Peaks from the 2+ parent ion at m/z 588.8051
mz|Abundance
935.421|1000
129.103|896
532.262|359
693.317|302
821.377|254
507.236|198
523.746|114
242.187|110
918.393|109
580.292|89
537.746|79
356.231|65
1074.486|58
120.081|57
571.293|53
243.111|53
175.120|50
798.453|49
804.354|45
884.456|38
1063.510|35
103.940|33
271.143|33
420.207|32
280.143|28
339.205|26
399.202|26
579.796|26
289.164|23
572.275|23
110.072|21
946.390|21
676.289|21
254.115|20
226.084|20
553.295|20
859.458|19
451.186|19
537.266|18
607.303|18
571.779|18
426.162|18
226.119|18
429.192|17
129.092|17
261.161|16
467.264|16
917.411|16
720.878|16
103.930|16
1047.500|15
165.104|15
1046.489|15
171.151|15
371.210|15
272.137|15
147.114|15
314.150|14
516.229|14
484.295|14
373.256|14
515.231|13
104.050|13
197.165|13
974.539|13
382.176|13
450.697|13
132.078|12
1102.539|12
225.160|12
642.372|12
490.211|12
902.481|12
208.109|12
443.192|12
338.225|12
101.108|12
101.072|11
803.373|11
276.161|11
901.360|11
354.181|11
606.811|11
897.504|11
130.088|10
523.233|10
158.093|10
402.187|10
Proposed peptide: IKNQWSMNR
Chance of being right: 0.99
Modified residues: none | Theoretical neutral mass: 1175.5870 Da | From protein: Phosphoesterase (C3Y92_06325, A0A4P6HJ52) | Stretches of unproven order: none
Ion assignments: {"175.12": "y1", "289.16": "y2", "420.21": "y3", "507.24": "y4", "693.32": "y5", "821.38": "y6", "935.42": "y7", "1063.51": "y8", "532.26": "y8²⁺", "242.19": "b2", "356.23": "b3", "484.30": "b4", "158.09": "y1-NH3", "272.14": "y2-NH3", "490.21": "y4-NH3", "676.29": "y5-NH3", "803.37": "y6-H2O", "804.35": "y6-NH3", "402.19": "y6-H2O²⁺", "917.41": "y7-H2O", "918.39": "y7-NH3", "1046.49": "y8-NH3", "523.75": "y8-NH3²⁺", "225.16": "b2-NH3", "338.23": "b3-H2O", "339.21": "b3-NH3", "467.26": "b4-NH3", "579.80": "precursor-H2O²⁺", "580.29": "precursor-NH3²⁺", "243.11": "internal NQ", "429.19": "internal NQW", "101.07": "imm Q", "101.11": "imm K", "1047.50": "y8-NH3 isotope"}

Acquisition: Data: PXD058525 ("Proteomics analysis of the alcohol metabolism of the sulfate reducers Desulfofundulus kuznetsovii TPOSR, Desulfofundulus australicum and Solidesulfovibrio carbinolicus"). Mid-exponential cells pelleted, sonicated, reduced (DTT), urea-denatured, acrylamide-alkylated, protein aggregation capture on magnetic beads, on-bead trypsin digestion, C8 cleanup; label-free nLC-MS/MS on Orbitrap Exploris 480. The sample: material: cells; genotype: wild type; treatment: electron donor: ethanol; dose: 20 mM; medium: sulfate basal medium with cobalt and vitamin B12; time: mid-exponential phase. Protein cleavage by trypsin. How were the spectra acquired? On Orbitrap Exploris 480, using HCD.